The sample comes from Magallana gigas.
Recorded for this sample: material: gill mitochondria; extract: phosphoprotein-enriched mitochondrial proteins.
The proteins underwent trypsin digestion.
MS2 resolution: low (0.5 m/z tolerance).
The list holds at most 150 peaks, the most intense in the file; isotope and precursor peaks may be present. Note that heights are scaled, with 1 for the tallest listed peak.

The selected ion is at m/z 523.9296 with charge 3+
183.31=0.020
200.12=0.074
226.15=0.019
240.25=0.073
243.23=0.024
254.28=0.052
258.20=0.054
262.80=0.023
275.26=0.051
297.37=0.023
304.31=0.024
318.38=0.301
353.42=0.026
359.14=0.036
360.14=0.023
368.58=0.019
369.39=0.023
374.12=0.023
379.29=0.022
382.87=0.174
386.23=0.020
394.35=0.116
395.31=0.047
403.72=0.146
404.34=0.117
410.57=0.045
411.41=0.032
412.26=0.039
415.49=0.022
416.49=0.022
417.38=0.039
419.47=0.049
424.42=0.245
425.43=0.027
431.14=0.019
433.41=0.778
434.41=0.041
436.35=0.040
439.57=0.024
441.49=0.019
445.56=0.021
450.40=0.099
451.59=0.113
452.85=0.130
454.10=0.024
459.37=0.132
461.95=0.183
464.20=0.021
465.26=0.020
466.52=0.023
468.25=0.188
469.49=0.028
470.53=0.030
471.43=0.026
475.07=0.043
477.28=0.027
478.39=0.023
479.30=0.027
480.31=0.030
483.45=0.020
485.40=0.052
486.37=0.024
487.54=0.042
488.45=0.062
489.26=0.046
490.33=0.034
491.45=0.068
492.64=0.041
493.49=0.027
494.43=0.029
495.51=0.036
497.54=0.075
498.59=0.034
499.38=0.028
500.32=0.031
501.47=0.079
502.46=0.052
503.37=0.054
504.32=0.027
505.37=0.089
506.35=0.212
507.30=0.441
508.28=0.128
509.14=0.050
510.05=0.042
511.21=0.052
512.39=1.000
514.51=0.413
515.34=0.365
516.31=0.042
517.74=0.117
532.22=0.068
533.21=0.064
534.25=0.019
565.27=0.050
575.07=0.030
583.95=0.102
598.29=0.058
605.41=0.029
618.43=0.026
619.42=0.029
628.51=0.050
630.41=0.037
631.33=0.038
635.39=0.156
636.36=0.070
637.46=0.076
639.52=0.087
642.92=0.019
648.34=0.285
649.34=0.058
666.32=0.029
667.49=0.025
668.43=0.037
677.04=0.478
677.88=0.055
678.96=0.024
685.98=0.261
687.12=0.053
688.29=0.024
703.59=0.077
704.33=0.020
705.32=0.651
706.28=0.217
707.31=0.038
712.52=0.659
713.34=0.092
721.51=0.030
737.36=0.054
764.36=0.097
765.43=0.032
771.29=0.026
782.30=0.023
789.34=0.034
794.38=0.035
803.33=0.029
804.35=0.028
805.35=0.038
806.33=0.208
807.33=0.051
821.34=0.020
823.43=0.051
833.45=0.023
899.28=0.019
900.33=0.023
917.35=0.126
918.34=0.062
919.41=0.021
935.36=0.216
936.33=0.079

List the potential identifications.
KAPPIQETGDEEQK - 99%

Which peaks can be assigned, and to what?
y6: 705.32
y7: 806.33
y7^2: 403.72
y8: 935.36
y8^2: 468.25
y12^2: 685.98
b2: 200.12
b4: 394.35
b5: 507.30
b6: 635.39
b6^2: 318.38
b7: 764.36
b7^2: 382.87
b8^2: 433.41
b9^2: 461.95
b11^2: 583.95
b13^2: 712.52
y8-H2O: 917.35
y8-H2O^2: 459.37
b8-H2O^2: 424.42
b9-H2O^2: 452.85
b12-H2O^2: 639.52
y5 or b12^2: 648.34
b5 M+1: 508.28
b6 M+1: 636.36
y6 M+1: 706.28
b7 M+1: 765.43
y7 M+1: 807.33
y8 M+1: 936.33